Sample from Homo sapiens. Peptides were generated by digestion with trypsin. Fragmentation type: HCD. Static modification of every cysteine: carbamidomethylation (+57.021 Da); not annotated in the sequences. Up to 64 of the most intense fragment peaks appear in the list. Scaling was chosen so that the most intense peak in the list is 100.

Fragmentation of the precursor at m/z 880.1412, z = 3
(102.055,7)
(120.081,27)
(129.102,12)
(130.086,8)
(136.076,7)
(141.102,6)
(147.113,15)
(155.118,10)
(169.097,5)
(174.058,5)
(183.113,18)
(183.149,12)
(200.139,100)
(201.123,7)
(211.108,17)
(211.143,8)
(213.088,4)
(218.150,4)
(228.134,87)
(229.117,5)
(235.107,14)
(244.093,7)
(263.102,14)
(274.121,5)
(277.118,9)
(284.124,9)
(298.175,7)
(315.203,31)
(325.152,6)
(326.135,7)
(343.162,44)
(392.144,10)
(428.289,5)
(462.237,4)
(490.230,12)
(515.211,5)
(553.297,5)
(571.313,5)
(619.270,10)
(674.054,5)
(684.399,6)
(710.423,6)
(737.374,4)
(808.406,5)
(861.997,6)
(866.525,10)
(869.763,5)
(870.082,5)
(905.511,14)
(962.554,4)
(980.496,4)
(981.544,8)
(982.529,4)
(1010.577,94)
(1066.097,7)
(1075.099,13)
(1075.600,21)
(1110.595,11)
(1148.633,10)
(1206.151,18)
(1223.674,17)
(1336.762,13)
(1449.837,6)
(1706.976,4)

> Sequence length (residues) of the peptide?
The peptide is 24 residues long.

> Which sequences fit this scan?
NLDFEPLSTTALILEDRPANLPAK
P(correct): 99%

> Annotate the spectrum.
102.055 [E immonium]; 120.081 [F immonium]; 129.102 [y1-H2O]; 130.086 [y1-NH3]; 141.102 [int PA-CO]; 147.113 [y1]; 169.097 [int PA]; 183.149 [int PL-CO]; 200.139 [a2]; 201.123 [y2-NH3]; 211.108 [b2-NH3]; 211.143 [int PL]; 218.150 [y2]; 228.134 [b2]; 229.117 [int LD]; 235.107 [int DF-CO]; 263.102 [int DF]; 277.118 [int FE]; 298.175 [y3-NH3]; 315.203 [y3]; 325.152 [b3-H2O]; 326.135 [b3-NH3]; 343.162 [b3]; 392.144 [int DFE]; 428.289 [y4]; 462.237 [a4]; 490.230 [b4]; 571.313 [int PLSTTA]; 619.270 [b5]; 710.423 [y7]; 861.997 [y16 2+]; 866.525 [y8]; 905.511 [y17 2+]; 981.544 [y9]; 1010.577 [y19 2+]; 1066.097 [y20-H2O 2+]; 1075.099 [y20 2+]; 1075.600 [y20 2+ iso1]; 1110.595 [y10]; 1148.633 [y21 2+]; 1206.151 [y22 2+]; 1223.674 [y11]; 1336.762 [y12]; 1449.837 [y13]

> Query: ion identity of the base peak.
That's a2 at m/z 200.139, in other words the first 2 residues (NL), charge 1+, minus CO.

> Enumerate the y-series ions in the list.
y1, y2, y3, y4, y7, y8, y9, y10, y11, y12, y13, y16, y17, y19, y20, y21 and y22.